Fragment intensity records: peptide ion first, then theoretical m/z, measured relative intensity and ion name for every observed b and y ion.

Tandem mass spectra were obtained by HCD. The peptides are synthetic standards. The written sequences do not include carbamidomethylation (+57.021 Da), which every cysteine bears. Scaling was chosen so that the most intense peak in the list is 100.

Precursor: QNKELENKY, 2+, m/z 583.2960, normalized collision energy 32
(182.08) 74 <y1>
(243.11) 36 <b2>
(310.18) 100 <y2>
(424.22) 61 <y3>
(492.76) 52 <b8 2+>
(519.27) 27 <y8 2+>
(553.26) 26 <y4>
(666.35) 61 <y5>
(795.39) 62 <y6>
(856.42) 29 <b7>
(923.48) 50 <y7>

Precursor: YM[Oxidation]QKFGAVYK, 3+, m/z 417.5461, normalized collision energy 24
(147.11) 16 <y1>
(240.64) 2 <y4 2+>
(284.13) 3 <b4 2+>
(310.18) 26 <y2>
(311.11) 11 <b2>
(342.69) 10 <y6 2+>
(357.67) 5 <b5 2+>
(386.18) 2 <b6 2+>
(406.74) 7 <y7 2+>
(409.24) 14 <y3>
(421.70) 2 <b7 2+>
(439.16) 7 <b3>
(470.77) 16 <y8 2+>
(480.28) 10 <y4>
(537.30) 44 <y5>
(544.28) 100 <y9 2+>
(567.26) 7 <b4>
(684.37) 26 <y6>
(812.47) 7 <y7>
(842.39) 8 <b7>
(941.45) 8 <b8>

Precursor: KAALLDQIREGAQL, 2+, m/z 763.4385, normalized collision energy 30
(132.10) 2 <y1>
(200.14) 27 <b2>
(260.16) 13 <y2>
(271.18) 34 <b3>
(331.20) 2 <y3>
(384.26) 60 <b4>
(388.22) 2 <y4>
(497.34) 41 <b5>
(505.31) 2 <b9 2+>
(569.83) 6 <b10 2+>
(598.34) 5 <b11 2+>
(612.37) 36 <b6>
(633.86) 17 <b12 2+>
(673.36) 48 <y6>
(697.89) 66 <b13 2+>
(740.43) 14 <b7>
(786.45) 29 <y7>
(853.51) 12 <b8>
(914.51) 57 <y8>
(1009.62) 6 <b9>
(1029.53) 100 <y9>
(1138.66) 5 <b10>
(1142.62) 88 <y10>
(1195.68) 3 <b11>
(1255.70) 34 <y11>
(1266.72) 10 <b12>
(1326.74) 37 <y12>
(1397.77) 20 <y13>

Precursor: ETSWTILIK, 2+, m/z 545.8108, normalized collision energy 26
(147.11) 28 <y1>
(231.10) 13 <b2>
(260.20) 20 <y2>
(318.13) 1 <b3>
(373.28) 29 <y3>
(387.25) 8 <y6 2+>
(430.77) 12 <y7 2+>
(481.29) 2 <y8 2+>
(486.36) 24 <y4>
(587.41) 100 <y5>
(773.49) 35 <y6>
(860.52) 64 <y7>
(961.57) 5 <y8>

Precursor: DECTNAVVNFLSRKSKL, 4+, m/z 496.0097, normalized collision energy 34
(132.10) 38 <y1>
(211.15) 6 <y5 3+>
(245.08) 13 <b2>
(260.20) 11 <y2>
(347.23) 4 <y3>
(359.73) 3 <y6 2+>
(397.91) 2 <y10 3+>
(405.11) 8 <b3>
(416.27) 5 <y7 2+>
(489.81) 22 <y8 2+>
(506.16) 3 <b4>
(546.83) 59 <y9 2+>
(596.36) 100 <y10 2+>
(620.20) 9 <b5>
(645.90) 20 <y11 2+>
(681.42) 9 <y12 2+>
(691.24) 31 <b6>
(718.46) 11 <y6>
(738.44) 7 <y13 2+>
(831.54) 14 <y7>
(978.61) 8 <y8>
(1092.65) 5 <y9>

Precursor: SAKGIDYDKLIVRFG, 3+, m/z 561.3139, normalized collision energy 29
(159.08) 12 <b2>
(287.17) 4 <b3>
(344.19) 8 <b4>
(352.73) 4 <y6 2+>
(379.21) 8 <y3>
(416.77) 25 <y7 2+>
(457.28) 12 <b5>
(474.29) 8 <y8 2+>
(478.28) 50 <y4>
(489.75) 8 <b9 2+>
(546.29) 25 <b10 2+>
(555.82) 38 <y9 2+>
(572.30) 25 <b6>
(591.36) 92 <y5>
(602.83) 8 <b11 2+>
(613.33) 8 <y10 2+>
(669.87) 8 <y11 2+>
(698.39) 100 <y12 2+>
(704.45) 67 <y6>
(735.37) 8 <b7>
(762.43) 50 <y13 2+>
(832.54) 8 <y7>
(850.39) 29 <b8>
(978.49) 8 <b9>

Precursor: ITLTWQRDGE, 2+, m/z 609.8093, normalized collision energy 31
(148.06) 3 <y1>
(215.14) 65 <b2>
(395.68) 8 <y6 2+>
(429.27) 8 <b4>
(446.20) 7 <y7 2+>
(476.21) 14 <y4>
(502.74) 9 <y8 2+>
(604.27) 42 <y5>
(790.35) 75 <y6>
(891.40) 100 <y7>
(1004.48) 82 <y8>
(1071.56) 3 <b9>
(1105.53) 40 <y9>

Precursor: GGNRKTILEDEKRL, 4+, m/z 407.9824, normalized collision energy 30
(115.05) 8 <b2>
(132.10) 5 <y1>
(208.65) 5 <y3 2+>
(273.17) 100 <y4 2+>
(288.20) 38 <y2>
(307.67) 31 <b6 2+>
(330.69) 18 <y5 2+>
(364.21) 33 <b7 2+>
(385.19) 10 <b4>
(395.21) 18 <y6 2+>
(416.30) 46 <y3>
(420.76) 23 <b8 2+>
(451.75) 77 <y7 2+>
(485.28) 15 <b9 2+>
(499.94) 8 <b13 3+>
(505.63) 18 <y12 3+>
(508.29) 28 <y8 2+>
(513.29) 51 <b5>
(524.63) 18 <y13 3+>
(542.79) 85 <b10 2+>
(545.34) 18 <y4>
(558.82) 13 <y9 2+>
(614.34) 18 <b6>
(660.37) 36 <y5>
(727.42) 18 <b7>
(789.41) 44 <y6>
(902.49) 21 <y7>